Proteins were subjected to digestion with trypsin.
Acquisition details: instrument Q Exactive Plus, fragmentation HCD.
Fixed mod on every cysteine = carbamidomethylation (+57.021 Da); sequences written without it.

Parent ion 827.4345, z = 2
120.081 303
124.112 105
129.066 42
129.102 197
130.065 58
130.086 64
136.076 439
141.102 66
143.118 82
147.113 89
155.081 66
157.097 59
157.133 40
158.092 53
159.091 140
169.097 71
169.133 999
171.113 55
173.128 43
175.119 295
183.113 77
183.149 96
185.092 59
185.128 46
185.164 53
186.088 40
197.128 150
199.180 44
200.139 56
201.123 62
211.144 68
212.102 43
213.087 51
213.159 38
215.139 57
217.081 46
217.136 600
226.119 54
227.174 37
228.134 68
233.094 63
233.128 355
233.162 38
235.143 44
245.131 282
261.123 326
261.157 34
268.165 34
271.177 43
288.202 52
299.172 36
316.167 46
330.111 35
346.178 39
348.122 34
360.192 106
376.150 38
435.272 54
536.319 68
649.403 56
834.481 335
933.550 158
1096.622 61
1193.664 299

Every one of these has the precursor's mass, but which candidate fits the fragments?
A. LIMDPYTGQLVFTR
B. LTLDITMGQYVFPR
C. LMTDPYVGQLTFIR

C. Per candidate, the matched b and y ions number 2 for A, 2 for B and 11 for C.

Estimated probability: 0.99
Labelled peaks:
175.119: y1+
288.202: y2+
435.272: y3+
536.319: y4+
649.403: y5+
834.481: y7+
933.550: y8+
1096.622: y9+
1193.664: y10+
245.131: b2+
346.178: b3+
158.092: y1-NH3+
271.177: y2-NH3+
217.136: a2+
129.102: internal VG-CO
157.097: internal VG
185.092: internal DP-CO
186.088: internal GQ
197.128: internal LT-H2O
213.087: internal DP
215.139: internal LT
217.081: internal TD
233.094: internal MT
233.128: internal PY-CO
261.123: internal PY
261.157: internal FI
299.172: internal GQL
330.111: internal MTD-H2O
348.122: internal MTD
360.192: internal PYV
376.150: internal DPY
120.081: imm. F
136.076: imm. Y